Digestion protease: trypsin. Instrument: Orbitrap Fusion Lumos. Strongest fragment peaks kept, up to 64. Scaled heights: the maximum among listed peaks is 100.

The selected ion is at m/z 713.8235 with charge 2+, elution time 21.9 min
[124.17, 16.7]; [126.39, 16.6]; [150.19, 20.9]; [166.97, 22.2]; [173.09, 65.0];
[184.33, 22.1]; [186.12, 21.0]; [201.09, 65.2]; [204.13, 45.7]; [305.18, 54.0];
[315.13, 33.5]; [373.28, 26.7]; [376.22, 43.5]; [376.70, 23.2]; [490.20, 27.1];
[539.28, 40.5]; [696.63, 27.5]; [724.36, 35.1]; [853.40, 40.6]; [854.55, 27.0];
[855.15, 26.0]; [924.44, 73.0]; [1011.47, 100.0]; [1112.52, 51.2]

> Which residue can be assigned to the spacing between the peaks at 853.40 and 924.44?
It works out to 71.04, which fits alanine (A) (residue mass 71.04).

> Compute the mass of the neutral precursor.
From (m/z − 1.00728) × 2 we get 1425.632 Da.

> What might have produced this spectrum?
- AENTSAENAYATGK (99%)

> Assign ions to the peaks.
173.09 is a(2) | 186.12 is y(2)-H2O | 201.09 is b(2) | 204.13 is y(2) | 305.18 is y(3) | 315.13 is b(3) | 376.22 is y(4) | 539.28 is y(5) | 724.36 is y(7) | 853.40 is y(8) | 924.44 is y(9) | 1011.47 is y(10) | 1112.52 is y(11)

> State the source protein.
DUF4349 domain-containing protein (Fjoh_2136, A5FI13), residues 47 to 60.